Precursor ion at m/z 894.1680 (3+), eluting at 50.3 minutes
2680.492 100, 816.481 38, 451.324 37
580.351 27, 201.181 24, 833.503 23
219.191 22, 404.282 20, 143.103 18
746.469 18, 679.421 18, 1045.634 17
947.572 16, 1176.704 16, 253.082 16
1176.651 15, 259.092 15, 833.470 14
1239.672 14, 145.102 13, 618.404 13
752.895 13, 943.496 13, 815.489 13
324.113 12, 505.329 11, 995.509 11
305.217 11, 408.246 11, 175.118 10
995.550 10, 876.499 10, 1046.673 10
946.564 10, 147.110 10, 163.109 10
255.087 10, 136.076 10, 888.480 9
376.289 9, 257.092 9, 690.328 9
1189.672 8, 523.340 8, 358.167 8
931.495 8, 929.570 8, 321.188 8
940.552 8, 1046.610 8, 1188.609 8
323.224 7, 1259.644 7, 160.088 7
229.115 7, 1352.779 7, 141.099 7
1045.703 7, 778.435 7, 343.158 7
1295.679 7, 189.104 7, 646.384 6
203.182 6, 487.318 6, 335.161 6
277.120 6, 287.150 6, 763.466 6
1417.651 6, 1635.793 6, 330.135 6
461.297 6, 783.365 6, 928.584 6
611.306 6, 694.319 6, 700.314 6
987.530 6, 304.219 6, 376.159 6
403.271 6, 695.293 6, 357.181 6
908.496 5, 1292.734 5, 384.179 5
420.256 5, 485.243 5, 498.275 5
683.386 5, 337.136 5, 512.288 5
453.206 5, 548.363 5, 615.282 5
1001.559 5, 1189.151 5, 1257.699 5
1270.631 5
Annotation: 376.289 [a1]; 404.282 [b1]; 451.324 [y1]; 487.318 [b2-18]; 505.329 [b2]; 580.351 [y2]; 618.404 [b3]; 679.421 [y3]; 746.469 [b4]; 752.895 [y10^2+]; 815.489 [b5-18]; 816.481 [y4]; 833.503 [b5]; 888.480 [precursor-17^3+]; 928.584 [b6-18]; 929.570 [b6-17]; 1176.704 [b8]
Suggested sequence: [iTRAQ8plex]-VTLQSIVMPLSEFDHVEK[iTRAQ8plex], probability 99%
Molecular formula: C107[13C]14H198N28[15N]2O35S | Monoisotopic mass: 2679.4767 Da | Mass error: +2.0 ppm | Share of listed intensity explained: 26% | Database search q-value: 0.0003

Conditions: Biological source: Arachis hypogaea. Recorded for this sample: run type: fraction series; material: shell; extract: high-pH reversed-phase peptide fraction; itraq channels: mixed treatment conditions. Digest: trypsin. The spectra were recorded on TripleTOF 5600.